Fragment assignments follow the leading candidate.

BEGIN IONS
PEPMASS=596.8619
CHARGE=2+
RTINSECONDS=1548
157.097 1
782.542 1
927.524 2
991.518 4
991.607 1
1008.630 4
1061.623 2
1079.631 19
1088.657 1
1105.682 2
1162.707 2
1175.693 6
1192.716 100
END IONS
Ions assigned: y6+ at 782.542, y8+ +PE at 1008.630, y9+ +P at 1105.682, b9+ at 1061.623, y8-NH3+ at 991.607, y9-NH3+ at 1088.657, a2+ at 157.097, precursor+ at 1192.716
Suggested sequence: SPPELKRPRL [probable, 90%]
PTMs: none
Formula: C53H93N17O14
Calculated mass: 1191.7088 Da
Intensity explained: 77%
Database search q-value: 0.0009
Organism: Homo sapiens
Neutral mass: 1191.709 Da
Order not shown by the fragments: P3-E4, L5-R9

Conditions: The sample comes from Homo sapiens. Conditions of this sample: strain: C1R.B*07:02; material: B-lymphoblastoid cells; genotype: transfected with HLA-B*07:02; treatment: uninfected; extract: HLA class I peptides immunopurified with W6/32 antibody; fraction: pool 4. Prep note: protease digestion skipped. Run on Q Exactive.